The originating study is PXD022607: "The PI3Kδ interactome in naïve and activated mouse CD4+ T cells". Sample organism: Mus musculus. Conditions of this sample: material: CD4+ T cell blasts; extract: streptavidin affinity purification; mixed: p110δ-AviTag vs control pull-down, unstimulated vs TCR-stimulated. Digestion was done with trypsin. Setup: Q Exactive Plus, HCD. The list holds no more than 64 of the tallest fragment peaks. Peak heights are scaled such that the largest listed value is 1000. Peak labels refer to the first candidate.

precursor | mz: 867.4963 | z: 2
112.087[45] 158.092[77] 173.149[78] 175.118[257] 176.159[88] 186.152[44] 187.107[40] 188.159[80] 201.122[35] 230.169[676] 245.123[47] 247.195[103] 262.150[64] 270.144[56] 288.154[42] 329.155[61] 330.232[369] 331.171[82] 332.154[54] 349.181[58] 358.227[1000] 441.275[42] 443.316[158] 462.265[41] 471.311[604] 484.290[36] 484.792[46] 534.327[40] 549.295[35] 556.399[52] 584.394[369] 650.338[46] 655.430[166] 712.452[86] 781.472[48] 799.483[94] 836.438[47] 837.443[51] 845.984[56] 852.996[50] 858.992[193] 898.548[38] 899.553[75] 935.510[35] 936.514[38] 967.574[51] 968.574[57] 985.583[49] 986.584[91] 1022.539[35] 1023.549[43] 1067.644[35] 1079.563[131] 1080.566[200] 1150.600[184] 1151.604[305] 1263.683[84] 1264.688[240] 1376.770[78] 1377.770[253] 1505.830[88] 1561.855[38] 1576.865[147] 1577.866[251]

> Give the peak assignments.
175.118 [y1], 262.150 [y2], 349.181 [y3], 462.265 [y4], 549.295 [y5], 650.338 [y6], 836.438 [y8], 935.510 [y9], 1022.539 [y10], 1079.563 [y11], 1150.600 [y12], 1263.683 [y13], 1376.770 [y14], 358.227 [b1], 471.311 [b2], 584.394 [b3], 655.430 [b4], 712.452 [b5], 799.483 [b6], 898.548 [b7], 985.583 [b8], 158.092 [y1-NH3], 245.123 [y2-NH3], 331.171 [y3-H2O], 332.154 [y3-NH3], 781.472 [b6-H2O], 967.574 [b8-H2O], 330.232 [a1], 443.316 [a2], 556.399 [a3], 858.992 [prec-NH3++], 187.107 [internal SV], 201.122 [internal VT], 270.144 [internal SVT-H2O], 288.154 [internal SVT], 112.087 [imm(R-NH3)], 230.169 [whole tag], 837.443 [y8 M+1], 936.514 [y9 M+1], 968.574 [b8-H2O M+1], 1023.549 [y10 M+1]

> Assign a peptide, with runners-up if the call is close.
#1 (tmt)-QLLAGSVSVTSLSSR [confident, 99%]

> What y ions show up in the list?
y1, y2, y3, y4, y5, y6, y8, y9, y10, y11, y12, y13 and y14.